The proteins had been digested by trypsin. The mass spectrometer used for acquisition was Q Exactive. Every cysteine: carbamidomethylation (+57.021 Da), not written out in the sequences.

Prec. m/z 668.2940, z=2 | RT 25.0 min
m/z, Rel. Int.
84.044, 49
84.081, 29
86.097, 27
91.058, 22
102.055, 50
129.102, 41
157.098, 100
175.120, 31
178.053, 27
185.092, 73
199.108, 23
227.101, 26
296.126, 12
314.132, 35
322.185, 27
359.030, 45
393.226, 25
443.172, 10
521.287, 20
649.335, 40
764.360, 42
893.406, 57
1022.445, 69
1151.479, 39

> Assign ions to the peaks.
immonium E-H2O 84.044 | immonium E 102.055 | a2 157.098 | y1 175.120 | b2 185.092 | internal PE-CO 199.108 | internal PE 227.101 | b3-H2O 296.126 | b3 314.132 | y2 322.185 | y3 393.226 | b4 443.172 | y4 521.287 | y5 649.335 | y6 764.360 | y7 893.406 | y8 1022.445 | y9 1151.479

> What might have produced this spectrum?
{"SPEEEDQQAFR": "99%"}